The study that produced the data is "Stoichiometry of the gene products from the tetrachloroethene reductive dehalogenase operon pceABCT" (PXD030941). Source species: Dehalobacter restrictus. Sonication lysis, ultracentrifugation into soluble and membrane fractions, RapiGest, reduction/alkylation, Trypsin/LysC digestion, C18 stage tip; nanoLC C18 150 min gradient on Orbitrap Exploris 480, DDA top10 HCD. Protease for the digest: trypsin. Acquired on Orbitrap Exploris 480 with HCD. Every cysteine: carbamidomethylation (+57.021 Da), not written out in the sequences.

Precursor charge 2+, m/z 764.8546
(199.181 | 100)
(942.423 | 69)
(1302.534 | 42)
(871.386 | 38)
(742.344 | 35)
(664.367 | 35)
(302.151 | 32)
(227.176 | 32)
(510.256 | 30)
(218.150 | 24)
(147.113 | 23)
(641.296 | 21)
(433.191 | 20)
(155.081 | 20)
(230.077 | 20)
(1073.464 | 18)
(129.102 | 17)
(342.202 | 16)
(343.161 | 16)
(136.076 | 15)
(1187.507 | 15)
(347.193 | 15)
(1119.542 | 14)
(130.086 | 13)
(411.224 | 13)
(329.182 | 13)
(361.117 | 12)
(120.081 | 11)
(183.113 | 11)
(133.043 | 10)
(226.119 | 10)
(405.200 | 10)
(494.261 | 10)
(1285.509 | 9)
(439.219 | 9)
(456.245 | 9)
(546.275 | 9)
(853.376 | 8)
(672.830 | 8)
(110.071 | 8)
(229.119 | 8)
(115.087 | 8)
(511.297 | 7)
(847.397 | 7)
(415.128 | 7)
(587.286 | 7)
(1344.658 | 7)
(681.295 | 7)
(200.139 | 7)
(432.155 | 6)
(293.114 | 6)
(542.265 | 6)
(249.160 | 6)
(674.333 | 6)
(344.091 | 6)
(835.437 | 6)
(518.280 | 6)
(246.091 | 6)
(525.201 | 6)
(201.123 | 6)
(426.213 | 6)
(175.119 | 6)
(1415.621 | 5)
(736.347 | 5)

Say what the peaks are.
147.11 -> y1 +K, 218.15 -> y2 +A, 347.19 -> y3 +E, 510.26 -> y4 +Y, 641.30 -> y5 +M, 742.34 -> y6 +T, 871.39 -> y7 +E, 942.42 -> y8 +A, 1073.46 -> y9 +M, 1187.51 -> y10 +N, 1302.53 -> y11 +D, 1415.62 -> y12 +L, 227.18 -> b2 +LL, 342.20 -> b3 +D, 456.25 -> b4 +N, 587.29 -> b5 +M, 129.10 -> y1-18, 130.09 -> y1-17, 200.14 -> y2-18, 201.12 -> y2-17, 329.18 -> y3-18, 853.38 -> y7-18, 1285.51 -> y11-17, 439.22 -> b4-17, 199.18 -> a2, 229.12 -> internal-LD, 230.08 -> internal-DN, 246.09 -> internal-NM, 293.11 -> internal-YE, 343.16 -> internal-LDN, 361.12 -> internal-DNM, 432.16 -> internal-DNMA, 525.20 -> internal-ETMY, 136.08 -> imm(Y)

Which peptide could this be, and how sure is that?
* LLDNMAETMYEAK [near certain]

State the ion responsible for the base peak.
That's a2 at m/z 199.181, in other words the first 2 residues (LL), charge 1+, minus CO.

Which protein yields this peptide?
Peptide deformylase (def, A0A857DIF8), residues 31 to 43.

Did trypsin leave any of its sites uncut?
None present.